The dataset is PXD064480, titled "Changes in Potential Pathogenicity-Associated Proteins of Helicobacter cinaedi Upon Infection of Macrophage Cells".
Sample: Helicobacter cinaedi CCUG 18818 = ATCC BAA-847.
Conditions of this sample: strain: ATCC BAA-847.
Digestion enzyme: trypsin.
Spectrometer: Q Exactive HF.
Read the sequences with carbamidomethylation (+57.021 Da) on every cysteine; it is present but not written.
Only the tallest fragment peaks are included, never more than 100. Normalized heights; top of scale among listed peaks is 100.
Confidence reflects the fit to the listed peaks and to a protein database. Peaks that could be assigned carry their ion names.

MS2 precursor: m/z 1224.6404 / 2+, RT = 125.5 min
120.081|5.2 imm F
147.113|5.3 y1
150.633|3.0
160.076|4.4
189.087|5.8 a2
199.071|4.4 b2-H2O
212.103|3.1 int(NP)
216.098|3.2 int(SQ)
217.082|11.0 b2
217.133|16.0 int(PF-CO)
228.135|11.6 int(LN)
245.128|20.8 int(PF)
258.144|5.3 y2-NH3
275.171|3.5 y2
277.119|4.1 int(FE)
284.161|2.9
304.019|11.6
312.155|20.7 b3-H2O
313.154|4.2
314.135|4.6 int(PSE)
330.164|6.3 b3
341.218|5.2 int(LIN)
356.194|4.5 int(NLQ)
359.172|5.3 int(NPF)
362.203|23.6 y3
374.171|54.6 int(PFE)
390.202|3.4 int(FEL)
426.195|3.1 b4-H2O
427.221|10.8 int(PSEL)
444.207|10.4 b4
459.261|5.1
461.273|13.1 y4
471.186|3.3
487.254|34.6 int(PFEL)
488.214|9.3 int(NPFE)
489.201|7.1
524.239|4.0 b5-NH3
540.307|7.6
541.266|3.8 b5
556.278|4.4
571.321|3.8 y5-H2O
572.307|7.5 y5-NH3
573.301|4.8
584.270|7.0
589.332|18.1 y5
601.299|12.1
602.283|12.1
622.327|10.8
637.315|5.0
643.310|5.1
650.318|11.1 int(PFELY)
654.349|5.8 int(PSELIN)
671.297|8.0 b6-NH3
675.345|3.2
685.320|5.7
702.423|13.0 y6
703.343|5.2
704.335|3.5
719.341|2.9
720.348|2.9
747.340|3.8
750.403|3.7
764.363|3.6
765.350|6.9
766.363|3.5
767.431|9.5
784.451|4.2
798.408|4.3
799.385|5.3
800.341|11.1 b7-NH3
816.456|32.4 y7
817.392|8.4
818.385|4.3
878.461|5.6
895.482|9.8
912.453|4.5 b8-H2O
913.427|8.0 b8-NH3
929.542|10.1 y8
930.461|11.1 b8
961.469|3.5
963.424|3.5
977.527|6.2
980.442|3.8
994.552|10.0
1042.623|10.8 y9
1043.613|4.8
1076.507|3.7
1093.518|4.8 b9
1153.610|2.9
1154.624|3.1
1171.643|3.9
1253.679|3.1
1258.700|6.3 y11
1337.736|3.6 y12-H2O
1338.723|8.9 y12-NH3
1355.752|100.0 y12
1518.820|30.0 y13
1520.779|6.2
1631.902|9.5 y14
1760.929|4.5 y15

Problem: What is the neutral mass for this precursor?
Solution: 2447.266 Da [(m/z − 1.00728) × 2].

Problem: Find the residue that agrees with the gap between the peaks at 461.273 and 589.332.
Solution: They sit 128.059 apart, and that matches glutamine (Q) (residue mass 128.059).

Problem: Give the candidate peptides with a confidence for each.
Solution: DTLNPFELYPSELINLQVSQK
How sure: firm, 99%